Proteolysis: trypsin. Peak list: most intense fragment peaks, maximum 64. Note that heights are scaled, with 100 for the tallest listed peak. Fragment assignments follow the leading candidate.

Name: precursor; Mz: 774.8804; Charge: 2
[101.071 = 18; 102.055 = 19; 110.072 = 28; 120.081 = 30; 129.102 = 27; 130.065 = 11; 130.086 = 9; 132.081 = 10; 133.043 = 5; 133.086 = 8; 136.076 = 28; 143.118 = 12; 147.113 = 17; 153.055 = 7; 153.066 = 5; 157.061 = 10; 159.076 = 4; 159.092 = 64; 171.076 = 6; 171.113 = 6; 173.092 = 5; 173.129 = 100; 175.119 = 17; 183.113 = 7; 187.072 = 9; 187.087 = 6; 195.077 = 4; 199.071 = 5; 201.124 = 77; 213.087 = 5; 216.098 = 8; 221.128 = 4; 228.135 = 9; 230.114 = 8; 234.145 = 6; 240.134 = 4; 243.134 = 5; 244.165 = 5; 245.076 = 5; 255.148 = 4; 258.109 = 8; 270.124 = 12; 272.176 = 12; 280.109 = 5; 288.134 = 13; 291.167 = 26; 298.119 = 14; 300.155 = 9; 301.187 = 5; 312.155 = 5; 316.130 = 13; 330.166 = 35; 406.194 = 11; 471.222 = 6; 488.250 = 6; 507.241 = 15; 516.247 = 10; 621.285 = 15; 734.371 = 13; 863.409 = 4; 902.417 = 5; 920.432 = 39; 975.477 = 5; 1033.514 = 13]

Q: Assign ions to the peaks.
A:
- 147.113: y1
- 234.145: y2
- 291.167: y3
- 406.194: y4
- 507.241: y5
- 621.285: y6
- 734.371: y7
- 863.409: y8
- 920.432: y9
- 1033.514: y10
- 201.124: b2
- 330.166: b3
- 516.247: b4
- 129.102: y1-18
- 130.086: y1-17
- 902.417: y9-18
- 183.113: b2-18
- 312.155: b3-18
- 173.129: a2
- 488.250: a4
- 143.118: int. IG-28
- 159.076: int. GE-28
- 171.113: int. IG
- 187.072: int. GE
- 216.098: int. NT
- 228.135: int. IN
- 243.134: int. LE
- 288.134: int. EW-28
- 298.119: int. EW-18
- 300.155: int. IGE
- 316.130: int. EW
- 102.055: imm(E)
- 159.092: imm(W)

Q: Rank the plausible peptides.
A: SLEWIGEINTDGSK (0.99)

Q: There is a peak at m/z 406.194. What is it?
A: m/z 406.194 is y4: the last 4 residues (DGSK), charge 1+.